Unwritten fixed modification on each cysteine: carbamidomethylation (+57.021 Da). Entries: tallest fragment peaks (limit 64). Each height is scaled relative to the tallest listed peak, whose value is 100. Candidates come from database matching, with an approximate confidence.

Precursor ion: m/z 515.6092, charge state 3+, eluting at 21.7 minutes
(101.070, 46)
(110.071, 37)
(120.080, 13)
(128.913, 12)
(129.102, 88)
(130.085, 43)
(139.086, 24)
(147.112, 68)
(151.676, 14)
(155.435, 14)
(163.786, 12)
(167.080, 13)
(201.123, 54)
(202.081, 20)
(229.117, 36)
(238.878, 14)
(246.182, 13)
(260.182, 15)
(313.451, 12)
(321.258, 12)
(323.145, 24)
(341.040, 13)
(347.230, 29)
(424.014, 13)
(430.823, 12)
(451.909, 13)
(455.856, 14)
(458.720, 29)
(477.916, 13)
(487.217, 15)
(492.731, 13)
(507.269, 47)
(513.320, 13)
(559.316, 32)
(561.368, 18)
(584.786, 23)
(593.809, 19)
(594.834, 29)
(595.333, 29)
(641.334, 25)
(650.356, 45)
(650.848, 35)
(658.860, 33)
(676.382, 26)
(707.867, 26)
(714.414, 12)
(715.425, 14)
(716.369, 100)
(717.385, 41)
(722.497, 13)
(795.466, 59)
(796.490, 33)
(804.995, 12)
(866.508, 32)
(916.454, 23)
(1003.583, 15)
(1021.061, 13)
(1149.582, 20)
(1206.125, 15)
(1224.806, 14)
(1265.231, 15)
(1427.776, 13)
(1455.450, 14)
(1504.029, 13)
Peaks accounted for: 101.070 [Q immonium], 110.071 [H immonium], 129.102 [y1-18], 130.085 [y1-17], 147.112 [y1], 201.123 [a2], 229.117 [b2], 246.182 [y2], 323.145 [int(ANH)], 347.230 [y3], 477.916 [y13^3], 492.731 [b9^2], 559.316 [y10^2], 561.368 [y5], 594.834 [y11^2], 595.333 [y11^2 isotope], 650.356 [y12-17^2], 658.860 [y12^2], 707.867 [y13-17^2], 716.369 [y13^2], 795.466 [y7], 866.508 [y8], 1003.583 [y9]
Peptide call: LDQANHAPHTLTVK (99%)
Calculated monoisotopic mass: 1543.8107 Da
Precursor error: -3.2 ppm
Intensity explained: 54%
Bonds covered: 11 of 13
Source protein: Protocadherin Fat 2 (FAT2, Q9NYQ8)
Measured neutral mass: 1543.806 Da
Stretches of unproven order: P8-H9, T10-L11

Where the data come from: The origin of the sample is Homo sapiens. Digestion protease: trypsin. Note that fragmentation was by HCD.